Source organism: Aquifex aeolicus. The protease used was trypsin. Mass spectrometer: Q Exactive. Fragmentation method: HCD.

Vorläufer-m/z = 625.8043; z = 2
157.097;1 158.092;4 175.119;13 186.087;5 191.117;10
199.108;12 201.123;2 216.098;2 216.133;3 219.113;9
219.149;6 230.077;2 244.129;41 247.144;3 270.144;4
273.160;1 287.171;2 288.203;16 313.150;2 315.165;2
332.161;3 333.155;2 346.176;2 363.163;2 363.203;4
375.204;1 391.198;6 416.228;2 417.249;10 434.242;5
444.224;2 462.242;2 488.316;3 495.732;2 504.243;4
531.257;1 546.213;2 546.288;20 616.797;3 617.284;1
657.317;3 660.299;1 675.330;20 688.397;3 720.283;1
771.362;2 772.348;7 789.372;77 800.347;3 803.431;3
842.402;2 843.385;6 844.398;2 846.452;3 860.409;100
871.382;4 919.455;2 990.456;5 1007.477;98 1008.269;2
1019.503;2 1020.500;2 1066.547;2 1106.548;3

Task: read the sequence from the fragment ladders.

The precursor ion (m/z 625.8043, charge 2+) has a neutral mass of 1249.594 Da.

y ladder from the C-terminus, baseline water + proton = 19.018:
y1 175.119: +156.101 = R
y2 288.203: +113.084 = L/I
y3 417.249: +129.046 = E
y4 546.288: +129.039 = E
y5 675.330: +129.042 = E
y6 789.372: +114.042 = N
y7 860.409: +71.037 = A
y8 1007.477: +147.068 = F
y9 1106.548: +99.071 = V
From the final y ion to the whole peptide (MH+): 144.05 = a mass that would fit G + S

Take a proton (1.007) as the start and read the b series from the N-terminus:
b? 244.129: +243.122 = a mass that would fit D + K, or R + S
b? 391.198: +147.069 = F

What the steps support is [144.05 Da]VFANEEELR; they leave the rest open. Mass does not tell L from I, so L stands for either.

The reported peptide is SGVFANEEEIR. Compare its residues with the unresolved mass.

Gap 144.05 -> SG (144.053)
Total: 1249.594 Da calculated, 1249.594 Da from the precursor.

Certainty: very high, 99%
Assigned peaks: [(175.119, "y1+"), (288.203, "y2+"), (417.249, "y3+"), (546.288, "y4+"), (675.330, "y5+"), (789.372, "y6+"), (860.409, "y7+"), (1007.477, "y8+"), (504.243, "y8++"), (1106.548, "y9+"), (244.129, "b3+"), (391.198, "b4+"), (158.092, "y1-NH3+"), (657.317, "y5-H2O+"), (771.362, "y6-H2O+"), (772.348, "y6-NH3+"), (842.402, "y7-H2O+"), (843.385, "y7-NH3+"), (990.456, "y8-NH3+"), (495.732, "y8-NH3++"), (444.224, "b5-H2O+"), (216.133, "a3+"), (363.203, "a4+"), (616.797, "prec-H2O++"), (617.284, "prec-NH3++"), (157.097, "int. GV"), (186.087, "int. AN"), (191.117, "int. FA-CO"), (219.113, "int. FA"), (219.149, "int. VF-CO"), (247.144, "int. VF"), (333.155, "int. FAN"), (375.204, "int. GVFA")]